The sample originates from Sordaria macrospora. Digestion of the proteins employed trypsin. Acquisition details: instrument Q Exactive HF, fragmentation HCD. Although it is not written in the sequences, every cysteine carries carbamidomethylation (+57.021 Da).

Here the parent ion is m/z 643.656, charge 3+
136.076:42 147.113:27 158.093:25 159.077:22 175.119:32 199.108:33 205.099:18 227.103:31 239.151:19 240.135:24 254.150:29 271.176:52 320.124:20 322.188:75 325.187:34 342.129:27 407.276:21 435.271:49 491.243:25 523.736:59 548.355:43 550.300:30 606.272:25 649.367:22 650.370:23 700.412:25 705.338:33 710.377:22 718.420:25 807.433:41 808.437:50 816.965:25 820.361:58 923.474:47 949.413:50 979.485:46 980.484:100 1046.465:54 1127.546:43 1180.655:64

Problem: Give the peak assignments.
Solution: 147.113 (y(1) +K); 491.243 (y(4) +NTE); 606.272 (y(5) +D); 705.338 (y(6) +V); 820.361 (y(7) +D); 949.413 (y(8) +E); 1046.465 (y(9) +P); 523.736 (y(9) 2+); 322.188 (b(3) +IAH); 435.271 (b(4) +L); 548.355 (b(5) +L); 718.420 (b(7)-H2O); 407.276 (a(4)); 342.129 (int PED)

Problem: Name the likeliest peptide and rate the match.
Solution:
  IAHLLSTFPEDVDNTEK	0.99